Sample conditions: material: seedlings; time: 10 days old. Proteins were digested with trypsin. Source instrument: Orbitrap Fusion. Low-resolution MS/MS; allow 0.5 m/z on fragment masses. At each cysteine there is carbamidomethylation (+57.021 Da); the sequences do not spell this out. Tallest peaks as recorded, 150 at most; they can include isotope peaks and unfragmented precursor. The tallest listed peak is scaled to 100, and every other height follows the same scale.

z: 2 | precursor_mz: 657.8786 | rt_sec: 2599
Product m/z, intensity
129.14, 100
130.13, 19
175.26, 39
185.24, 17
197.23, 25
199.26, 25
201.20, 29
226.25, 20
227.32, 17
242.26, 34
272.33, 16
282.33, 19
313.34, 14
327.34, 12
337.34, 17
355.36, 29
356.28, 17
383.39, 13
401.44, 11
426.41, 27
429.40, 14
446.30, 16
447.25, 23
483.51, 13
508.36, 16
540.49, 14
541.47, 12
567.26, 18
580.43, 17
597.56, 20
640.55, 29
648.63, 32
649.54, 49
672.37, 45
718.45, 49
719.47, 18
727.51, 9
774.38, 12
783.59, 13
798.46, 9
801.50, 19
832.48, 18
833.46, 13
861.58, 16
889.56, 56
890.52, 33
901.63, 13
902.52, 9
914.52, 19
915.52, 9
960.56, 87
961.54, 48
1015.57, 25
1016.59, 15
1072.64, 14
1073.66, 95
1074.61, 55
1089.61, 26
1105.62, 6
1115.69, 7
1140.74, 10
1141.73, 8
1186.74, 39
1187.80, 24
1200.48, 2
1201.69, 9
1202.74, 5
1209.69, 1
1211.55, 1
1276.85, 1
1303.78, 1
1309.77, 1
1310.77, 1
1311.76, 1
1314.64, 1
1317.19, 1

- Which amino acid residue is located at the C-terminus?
  Arginine [R].

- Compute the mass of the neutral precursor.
  Subtract 1.00728 from the m/z and multiply the result by 2: 1313.743 Da.

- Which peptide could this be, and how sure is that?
  KLIAGNPLFADR - confident, 99%

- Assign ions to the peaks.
  - 175.26: y1
- 242.26: b2
- 327.34: a3
- 337.34: b3-H2O
- 355.36: b3
- 426.41: b4
- 483.51: b5
- 508.36: y4
- 580.43: b6-NH3
- 597.56: b6
- 648.63: p-H2O^2
- 718.45: y6
- 719.47: y6 13C
- 832.48: y7
- 889.56: y8
- 890.52: y8 13C
- 960.56: y9
- 961.54: y9 13C
- 1073.66: y10
- 1074.61: y10 13C
- 1140.74: b11
- 1141.73: b11 13C
- 1186.74: y11
- 1187.80: y11 13C

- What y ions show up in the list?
  y1, y4, y6, y7, y8, y9, y10 and y11.

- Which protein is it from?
  Probable histone-arginine methyltransferase 1.3 (PRMT13, Q84W92), residues 223 to 234 (not unique: other genes encoding it, 2).